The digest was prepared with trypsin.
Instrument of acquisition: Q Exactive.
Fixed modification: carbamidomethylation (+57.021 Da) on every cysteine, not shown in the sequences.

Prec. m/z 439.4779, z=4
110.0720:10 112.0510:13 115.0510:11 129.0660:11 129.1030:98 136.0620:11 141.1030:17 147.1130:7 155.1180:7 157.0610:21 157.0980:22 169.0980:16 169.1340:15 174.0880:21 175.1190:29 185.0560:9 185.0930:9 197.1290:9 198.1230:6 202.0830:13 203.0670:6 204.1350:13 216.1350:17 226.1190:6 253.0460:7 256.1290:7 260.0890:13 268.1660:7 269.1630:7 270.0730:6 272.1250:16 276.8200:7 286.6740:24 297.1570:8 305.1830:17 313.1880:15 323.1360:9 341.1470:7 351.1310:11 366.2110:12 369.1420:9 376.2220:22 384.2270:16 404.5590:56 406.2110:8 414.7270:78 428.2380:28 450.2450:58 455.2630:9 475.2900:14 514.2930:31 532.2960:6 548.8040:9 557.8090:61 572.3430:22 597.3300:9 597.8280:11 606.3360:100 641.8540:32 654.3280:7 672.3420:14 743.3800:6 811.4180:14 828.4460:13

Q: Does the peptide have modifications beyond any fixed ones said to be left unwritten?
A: No, there is none to report.

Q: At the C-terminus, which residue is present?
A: R (arginine).

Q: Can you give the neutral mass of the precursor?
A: That works out to 1753.882 Da: (m/z − 1.00728) × 4.

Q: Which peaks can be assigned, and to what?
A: 175.1190 -> y1 +R | 532.2960 -> y5 | 828.4460 -> y8 +PAQ | 414.7270 -> y8++ | 276.8200 -> y8+++ | 450.2450 -> y9++ +A | 514.2930 -> y10++ +K | 557.8090 -> y11++ +S | 606.3360 -> y12++ +P | 404.5590 -> y12+++ | 641.8540 -> y13++ +A | 428.2380 -> y13+++ | 202.0830 -> b2 +NS | 811.4180 -> y8-NH3 | 406.2110 -> y8-NH3++ | 548.8040 -> y11-H2O++ | 597.3300 -> y12-H2O++ | 597.8280 -> y12-NH3++ | 185.0560 -> b2-NH3 | 174.0880 -> a2 | 129.1030 -> GV-CO internal | 141.1030 -> AP-CO internal | 157.0980 -> GV internal | 169.0980 -> AP internal | 185.0930 -> PS internal | 198.1230 -> SK-H2O internal | 203.0670 -> SD internal | 216.1350 -> SK internal | 256.1290 -> APS internal | 260.0890 -> SDG internal | 268.1660 -> VAP internal | 272.1250 -> DGV internal | 297.1570 -> PAQ internal | 313.1880 -> PSK internal | 384.2270 -> APSK internal

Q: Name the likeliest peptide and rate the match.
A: NSDGVAPSKAPAQGSGRR (confidence 0.99)

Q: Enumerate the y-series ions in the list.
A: y1, y5, y8, y9, y10, y11, y12 and y13.

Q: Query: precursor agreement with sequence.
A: m/z calculated: 439.4778. Resulting error: +0.3 ppm.

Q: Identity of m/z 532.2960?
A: What appears at m/z 532.2960 is y5, namely the last 5 residues (GSGRR), charge 1+.